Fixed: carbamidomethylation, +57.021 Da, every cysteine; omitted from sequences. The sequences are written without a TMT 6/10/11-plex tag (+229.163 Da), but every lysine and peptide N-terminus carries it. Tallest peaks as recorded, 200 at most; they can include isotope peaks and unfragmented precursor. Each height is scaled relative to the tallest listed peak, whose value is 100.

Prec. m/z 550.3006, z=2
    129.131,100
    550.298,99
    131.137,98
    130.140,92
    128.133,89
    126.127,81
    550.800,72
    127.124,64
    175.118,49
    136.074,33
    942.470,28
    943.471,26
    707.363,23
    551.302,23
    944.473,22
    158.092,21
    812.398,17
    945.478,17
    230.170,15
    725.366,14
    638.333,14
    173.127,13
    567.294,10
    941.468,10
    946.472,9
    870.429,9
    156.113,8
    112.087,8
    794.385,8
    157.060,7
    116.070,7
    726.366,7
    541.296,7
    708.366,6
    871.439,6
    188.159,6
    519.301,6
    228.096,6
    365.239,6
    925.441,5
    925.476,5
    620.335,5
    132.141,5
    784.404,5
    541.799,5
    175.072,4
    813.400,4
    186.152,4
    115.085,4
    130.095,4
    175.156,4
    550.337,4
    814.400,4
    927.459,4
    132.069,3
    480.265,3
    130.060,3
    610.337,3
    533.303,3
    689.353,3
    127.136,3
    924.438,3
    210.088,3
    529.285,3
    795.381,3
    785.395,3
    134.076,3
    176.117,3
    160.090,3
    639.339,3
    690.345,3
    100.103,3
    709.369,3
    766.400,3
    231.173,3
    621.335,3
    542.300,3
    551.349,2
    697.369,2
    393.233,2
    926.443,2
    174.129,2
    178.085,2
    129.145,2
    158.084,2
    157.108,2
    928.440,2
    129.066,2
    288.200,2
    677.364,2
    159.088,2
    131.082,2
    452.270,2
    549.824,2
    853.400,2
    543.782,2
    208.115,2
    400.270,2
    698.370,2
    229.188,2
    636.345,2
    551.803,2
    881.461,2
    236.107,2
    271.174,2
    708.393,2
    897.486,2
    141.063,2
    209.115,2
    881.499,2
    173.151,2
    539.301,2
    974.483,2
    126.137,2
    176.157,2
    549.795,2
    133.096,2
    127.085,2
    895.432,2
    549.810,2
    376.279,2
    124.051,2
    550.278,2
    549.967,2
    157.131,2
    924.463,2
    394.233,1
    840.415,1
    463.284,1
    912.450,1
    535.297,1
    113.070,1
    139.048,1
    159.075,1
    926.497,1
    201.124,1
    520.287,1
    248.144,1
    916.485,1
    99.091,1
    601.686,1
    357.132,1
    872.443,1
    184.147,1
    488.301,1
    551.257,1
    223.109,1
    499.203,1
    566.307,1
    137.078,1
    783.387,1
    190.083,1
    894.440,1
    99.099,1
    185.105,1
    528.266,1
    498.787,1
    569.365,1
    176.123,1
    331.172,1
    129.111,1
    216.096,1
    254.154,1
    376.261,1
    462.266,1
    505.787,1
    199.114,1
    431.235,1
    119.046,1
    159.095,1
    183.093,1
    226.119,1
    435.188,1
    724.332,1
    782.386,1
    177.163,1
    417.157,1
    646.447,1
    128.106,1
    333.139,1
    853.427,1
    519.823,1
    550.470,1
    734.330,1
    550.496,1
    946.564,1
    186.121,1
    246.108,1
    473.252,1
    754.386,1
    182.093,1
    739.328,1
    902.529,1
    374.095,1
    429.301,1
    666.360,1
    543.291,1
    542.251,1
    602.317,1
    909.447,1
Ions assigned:
y(1)+: 175.118
y(2)+: 288.200
y(4)+: 462.266
y(5)+: 533.303
y(6)+: 620.335
y(7)+: 707.363
b(1)+: 393.233
b(2)+: 480.265
b(3)+: 567.294
b(4)+: 638.333
b(5)+: 725.366
b(6)+: 812.398
b(7)+: 925.476
y(1)-H2O+: 157.108
y(1)-NH3+: 158.092
y(2)-NH3+: 271.174
y(6)-H2O+: 602.317
y(7)-H2O+: 689.353
y(7)-NH3+: 690.345
b(6)-H2O+: 794.385
a(1)+: 365.239
a(2)+: 452.270
a(3)+: 539.301
a(4)+: 610.337
a(5)+: 697.369
a(6)+: 784.404
a(7)+: 897.486
parent-H2O++: 541.296
parent++: 550.298
internal-SA-CO: 131.082
internal-SS-H2O: 157.060
internal-SA: 159.075
internal-SL-CO: 173.127
internal-SS: 175.072
internal-SL: 201.124
internal-SSA-H2O: 228.096
internal-SSA: 246.108
internal-SSAS: 333.139
Imm-R-NH3: 112.087
Imm-Y: 136.074
intact tag: 230.170
reporter ion: 126.127
reporter ion: 127.124
reporter ion: 127.136
reporter ion: 128.133
reporter ion: 129.131
reporter ion: 129.145
reporter ion: 130.140
reporter ion: 131.137
reporter ion isotope: 132.141
Imm-Y isotope: 137.078
y(1)-NH3+ isotope: 159.095
internal-SL-CO isotope: 174.129
y(1)+ isotope: 176.123
intact tag isotope: 231.173
parent-H2O++ isotope: 541.799
parent-H2O++ 2nd isotope: 542.300
y(6)+ isotope: 621.335
b(4)+ isotope: 639.339
a(5)+ isotope: 698.370
y(7)+ isotope: 708.366
y(7)+ 2nd isotope: 709.369
b(5)+ isotope: 726.366
b(6)-H2O+ isotope: 795.381
b(6)+ isotope: 813.400
b(6)+ 2nd isotope: 814.400
Interpretation: YSSASSLR
Posterior probability: 0.99
PTMs: only the fixed ones | Formula: C44[13C]4H79N12[15N]O16 | Calculated monoisotopic mass: 1098.5872 Da | Matched intensity: 68% | Precursor neutral mass: 1098.587 Da

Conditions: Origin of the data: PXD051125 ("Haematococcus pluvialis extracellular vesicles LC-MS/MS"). The sample: organism: Haematococcus pluvialis; material: extracellular vesicles from culture medium; treatment: high light (350 µmol/m2/s) and sodium acetate (45 mM) stress; extract: exosome protein extraction kit, tryptic peptides; method: TMT labelling, HPLC fractionation, LC-MS/MS. The protein sample was treated with trypsin for digestion.